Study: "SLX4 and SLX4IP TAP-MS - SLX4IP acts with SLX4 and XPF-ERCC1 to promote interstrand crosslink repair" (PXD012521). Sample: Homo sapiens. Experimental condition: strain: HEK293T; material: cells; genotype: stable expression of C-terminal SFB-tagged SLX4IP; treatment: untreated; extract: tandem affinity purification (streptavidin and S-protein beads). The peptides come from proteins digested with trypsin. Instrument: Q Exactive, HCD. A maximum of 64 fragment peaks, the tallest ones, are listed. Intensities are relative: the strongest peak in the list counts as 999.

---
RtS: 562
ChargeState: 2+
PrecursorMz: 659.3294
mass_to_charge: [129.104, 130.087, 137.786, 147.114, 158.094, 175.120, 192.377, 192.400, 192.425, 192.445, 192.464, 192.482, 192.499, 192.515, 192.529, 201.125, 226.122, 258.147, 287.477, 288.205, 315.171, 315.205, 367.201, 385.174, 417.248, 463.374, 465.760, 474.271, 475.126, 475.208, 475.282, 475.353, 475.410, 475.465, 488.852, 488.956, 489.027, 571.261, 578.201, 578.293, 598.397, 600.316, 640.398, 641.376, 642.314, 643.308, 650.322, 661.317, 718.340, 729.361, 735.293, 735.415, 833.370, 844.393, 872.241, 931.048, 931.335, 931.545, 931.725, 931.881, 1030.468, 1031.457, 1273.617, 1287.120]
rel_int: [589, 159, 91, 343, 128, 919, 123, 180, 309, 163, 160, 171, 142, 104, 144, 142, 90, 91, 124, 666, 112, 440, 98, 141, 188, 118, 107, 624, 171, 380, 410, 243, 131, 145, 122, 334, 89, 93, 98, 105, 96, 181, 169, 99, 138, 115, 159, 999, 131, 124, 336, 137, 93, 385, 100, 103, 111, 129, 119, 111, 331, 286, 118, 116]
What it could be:
1) ISQRDEN(+0.98)GELR, very strong
Modified residues: deamidation on N7
Elemental formula: C52H88N18O22
Monoisotopic mass: 1316.6321 Da
Mass error: +9.2 ppm
Share of listed intensity explained: 27%
Bonds covered: 8 of 10
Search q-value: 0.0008
Organism: Homo sapiens
Neutral mass: 1316.644 Da
Stretches of unproven order: I1-S2, Q3-R4
Identified fragments:
158.09 y1-NH3
175.12 y1
201.13 b2
288.21 y2
417.25 y3
474.27 y4
600.32 b5
650.32 prec-H2O^2
718.34 y6
729.36 b6
833.37 y7
844.39 b7